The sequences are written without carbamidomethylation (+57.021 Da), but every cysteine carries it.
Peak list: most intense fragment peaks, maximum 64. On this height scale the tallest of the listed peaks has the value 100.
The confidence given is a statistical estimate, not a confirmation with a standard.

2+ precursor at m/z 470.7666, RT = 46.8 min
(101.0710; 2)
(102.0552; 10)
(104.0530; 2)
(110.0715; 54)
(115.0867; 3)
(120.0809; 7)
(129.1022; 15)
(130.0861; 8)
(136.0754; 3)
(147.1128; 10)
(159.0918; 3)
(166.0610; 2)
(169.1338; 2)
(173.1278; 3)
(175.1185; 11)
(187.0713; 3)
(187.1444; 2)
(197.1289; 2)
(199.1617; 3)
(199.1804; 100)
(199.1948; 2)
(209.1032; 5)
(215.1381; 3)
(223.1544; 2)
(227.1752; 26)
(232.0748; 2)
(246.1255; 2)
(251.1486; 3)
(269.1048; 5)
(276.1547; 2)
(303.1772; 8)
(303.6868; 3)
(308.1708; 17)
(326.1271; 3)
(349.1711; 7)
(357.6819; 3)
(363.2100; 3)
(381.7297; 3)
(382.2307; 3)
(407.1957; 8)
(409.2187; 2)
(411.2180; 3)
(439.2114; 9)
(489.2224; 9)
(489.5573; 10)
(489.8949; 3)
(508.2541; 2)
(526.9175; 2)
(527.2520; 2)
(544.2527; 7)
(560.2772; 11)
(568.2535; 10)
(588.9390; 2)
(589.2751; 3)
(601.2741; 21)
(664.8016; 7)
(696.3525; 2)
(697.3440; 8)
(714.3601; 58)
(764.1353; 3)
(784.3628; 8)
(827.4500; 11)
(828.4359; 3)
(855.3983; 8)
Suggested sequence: LILGHMEK
Confidence: 0.99
Lower-ranked matches: none close
Elemental formula: C42H73N11O11S | Error: -2.7 ppm | Matched intensity: 67% | Source protein: Histone acetyltransferase KAT6B (Kat6b, Q8BRB7) | Location: 781-788 | Neutral mass: 939.519 Da | Residues the ladder does not order: none
Marked peaks:
- 199.1804: a2
- 714.3601: y6
- 110.0715: immonium H
- 227.1752: b2
- 601.2741: y5
- 308.1708: int(LGH)
- 129.1022: y1-H2O
- 827.4500: y7
- 147.1128: y1
- 102.0552: immonium E
- 439.2114: int(LGHM)
- 407.1957: y3
- 130.0861: y1-NH3
- 349.1711: y6-NH3^2
- 544.2527: y4
- 269.1048: int(HM)
- 326.1271: int(GHM)
- 357.6819: y6^2
- 696.3525: y6-H2O
- 104.0530: immonium M
- 276.1547: y2

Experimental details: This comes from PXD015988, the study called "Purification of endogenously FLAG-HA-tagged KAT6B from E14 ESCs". Biological source: Mus musculus. Sample conditions: strain: E14 embryonic stem cells; material: nuclear extract; genotype: endogenous N-terminal FLAG-HA-tagged Kat6b; treatment: FLAG affinity purification, bait KAT6B; extract: anti-FLAG pull-down eluate, in-gel trypsin digest. Protein digestion was performed with trypsin. For these measurements the instrument was Orbitrap Fusion Lumos and fragmentation was done by HCD.